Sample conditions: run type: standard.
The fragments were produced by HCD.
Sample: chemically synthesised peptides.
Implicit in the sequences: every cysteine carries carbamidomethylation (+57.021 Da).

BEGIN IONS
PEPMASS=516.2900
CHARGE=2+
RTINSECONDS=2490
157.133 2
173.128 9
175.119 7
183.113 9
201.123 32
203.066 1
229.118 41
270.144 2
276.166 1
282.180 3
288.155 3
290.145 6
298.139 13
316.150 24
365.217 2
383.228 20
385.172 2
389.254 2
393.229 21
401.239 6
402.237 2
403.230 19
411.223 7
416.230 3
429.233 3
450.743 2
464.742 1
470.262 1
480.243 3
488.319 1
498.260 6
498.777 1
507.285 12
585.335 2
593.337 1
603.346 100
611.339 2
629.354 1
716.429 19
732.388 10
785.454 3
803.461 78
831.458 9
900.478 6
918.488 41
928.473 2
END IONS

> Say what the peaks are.
175.119	y1
201.123	a2
203.066	int DS
229.118	b2
288.155	a3
290.145	y2
298.139	b3-H2O
316.150	b3
393.229	y7-H2O^2
401.239	a4
402.237	y7^2
403.230	y3
411.223	b4-H2O
429.233	b4
450.743	y8-H2O^2
498.260	b5-H2O
507.285	precursor-H2O^2
585.335	y5-H2O
603.346	y5
611.339	b6-H2O
629.354	b6
716.429	y6
785.454	y7-H2O
803.461	y7
900.478	y8-H2O
918.488	y8

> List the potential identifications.
LDSLSILDR
Confidence: secure

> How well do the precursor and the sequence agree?
The theoretical m/z is 516.2902, which gives an error of -0.4 ppm.

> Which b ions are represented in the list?
b2, b3, b4 and b6.

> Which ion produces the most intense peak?
m/z 603.346 is assigned as y5, that is, the last 5 residues (SILDR), charge 1+.